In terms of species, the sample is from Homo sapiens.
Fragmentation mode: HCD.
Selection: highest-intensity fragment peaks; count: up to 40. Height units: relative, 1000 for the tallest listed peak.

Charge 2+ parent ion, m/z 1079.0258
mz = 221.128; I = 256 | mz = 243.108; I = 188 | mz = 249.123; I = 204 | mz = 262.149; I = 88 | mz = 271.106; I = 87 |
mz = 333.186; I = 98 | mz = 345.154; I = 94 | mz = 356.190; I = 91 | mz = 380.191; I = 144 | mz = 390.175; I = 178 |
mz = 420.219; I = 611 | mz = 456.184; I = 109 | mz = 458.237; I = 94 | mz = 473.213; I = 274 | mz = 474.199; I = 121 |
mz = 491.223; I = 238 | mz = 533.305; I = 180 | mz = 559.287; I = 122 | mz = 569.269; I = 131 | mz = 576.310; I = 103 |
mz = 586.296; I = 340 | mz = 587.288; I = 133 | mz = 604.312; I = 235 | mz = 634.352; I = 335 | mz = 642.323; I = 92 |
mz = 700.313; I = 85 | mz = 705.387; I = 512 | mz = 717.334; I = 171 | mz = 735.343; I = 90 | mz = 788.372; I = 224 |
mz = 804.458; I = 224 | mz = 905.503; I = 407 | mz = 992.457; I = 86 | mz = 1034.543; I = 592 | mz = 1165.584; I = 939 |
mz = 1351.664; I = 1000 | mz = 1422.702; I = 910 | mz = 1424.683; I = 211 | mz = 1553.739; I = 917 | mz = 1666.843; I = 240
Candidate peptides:
#1 TFGGQIMAWMETVATISASR, 0.99
Mods: none; Calculated monoisotopic mass: 2156.0394 Da; Mass error: -1.1 ppm; Matched intensity: 87%; Source protein: Acetyl-coenzyme A thioesterase (ACOT12, Q8WYK0); Precursor neutral mass: 2156.037 Da; Order taken from the database: T1-F2, G3-Q5, S19-R20
Ion assignments: y2 262.149; y3 333.186; y4 420.219; y5 533.305; y6 634.352; y7 705.387; y8 804.458; y9 905.503; y10 1034.543; y11 1165.584; y12 1351.664; y13 1422.702; y14 1553.739; b2 249.123; b5 491.223; b6 604.312; b7 735.343; b9 992.457; b4-H2O 345.154; b5-H2O 473.213; b5-NH3 474.199; b6-H2O 586.296; b7-H2O 717.334; b8-H2O 788.372; a2 221.128; a6 576.310; internal GGQ 243.108; internal GGQI 356.190; internal FGGQ 390.175